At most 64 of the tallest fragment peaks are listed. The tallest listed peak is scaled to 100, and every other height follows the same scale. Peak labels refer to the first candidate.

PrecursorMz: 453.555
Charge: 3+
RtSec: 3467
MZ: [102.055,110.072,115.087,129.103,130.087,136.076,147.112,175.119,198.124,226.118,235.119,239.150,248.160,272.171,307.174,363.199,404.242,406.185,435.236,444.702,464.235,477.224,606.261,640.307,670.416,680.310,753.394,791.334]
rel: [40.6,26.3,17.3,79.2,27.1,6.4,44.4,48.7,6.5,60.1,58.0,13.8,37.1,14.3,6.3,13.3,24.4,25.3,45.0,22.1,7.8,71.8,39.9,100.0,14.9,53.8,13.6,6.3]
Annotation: 175.12 y1; 406.19 y3; 477.22 y4; 606.26 y5; 640.31 b6; 753.39 b7; 239.15 b2-NH3; 102.06 imm. E
Candidate sequences:
- VRPGDDLEAAC[+57.0215]R [90%]
Molecular formula: C54H91N19O20S; Theoretical neutral mass: 1357.6408 Da; Matched intensity: 38%; Cleavages seen: 5 of 11; Organism: Pseudomonas putida; Precursor neutral mass: 1357.643 Da

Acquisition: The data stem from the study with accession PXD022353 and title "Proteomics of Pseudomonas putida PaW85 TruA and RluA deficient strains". Sample from Pseudomonas putida KT2440. The digesting enzyme was trypsin. MS instrument: LTQ Orbitrap XL.